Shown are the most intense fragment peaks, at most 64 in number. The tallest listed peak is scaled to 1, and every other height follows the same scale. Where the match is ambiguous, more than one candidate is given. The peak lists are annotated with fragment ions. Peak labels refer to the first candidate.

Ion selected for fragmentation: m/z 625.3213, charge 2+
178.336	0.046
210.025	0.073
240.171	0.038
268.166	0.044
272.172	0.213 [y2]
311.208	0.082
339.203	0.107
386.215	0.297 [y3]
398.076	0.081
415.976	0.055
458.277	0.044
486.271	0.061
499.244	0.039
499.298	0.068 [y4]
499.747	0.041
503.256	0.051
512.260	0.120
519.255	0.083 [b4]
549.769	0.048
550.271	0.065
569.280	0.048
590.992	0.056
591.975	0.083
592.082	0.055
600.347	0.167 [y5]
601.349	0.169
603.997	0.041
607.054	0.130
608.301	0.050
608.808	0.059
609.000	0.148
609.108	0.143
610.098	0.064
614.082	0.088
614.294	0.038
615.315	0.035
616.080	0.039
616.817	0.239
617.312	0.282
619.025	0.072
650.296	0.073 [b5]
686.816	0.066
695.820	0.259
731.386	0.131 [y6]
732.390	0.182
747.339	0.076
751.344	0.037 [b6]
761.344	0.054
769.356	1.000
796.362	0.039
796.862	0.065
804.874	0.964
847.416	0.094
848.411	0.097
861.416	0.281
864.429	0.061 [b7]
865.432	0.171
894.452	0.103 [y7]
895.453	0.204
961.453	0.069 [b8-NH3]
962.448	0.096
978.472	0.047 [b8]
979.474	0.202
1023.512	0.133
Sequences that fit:
#1 LNQYMTLNPR [confident, 99%]
Modified residues: none
Calculated monoisotopic mass: 1248.6285 Da
Error: -0.4 ppm
Backbone bonds with an ion: 6 of 9
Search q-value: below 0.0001
Neutral mass: 1248.628 Da
Stretches of unproven order: L1-Q3, P9-R10

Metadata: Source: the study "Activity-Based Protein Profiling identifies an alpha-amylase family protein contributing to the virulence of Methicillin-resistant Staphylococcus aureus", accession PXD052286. Source species: Staphylococcus aureus. Sample details: strain: USA300 JE2; material: cells; medium: tryptic soy agar with 100 mM MgCl2; time: 24 h growth; extract: streptavidin enrichment of probe-labelled proteins. For digestion, trypsin was used. Tandem mass spectra were obtained on LTQ Orbitrap by means of CID fragmentation.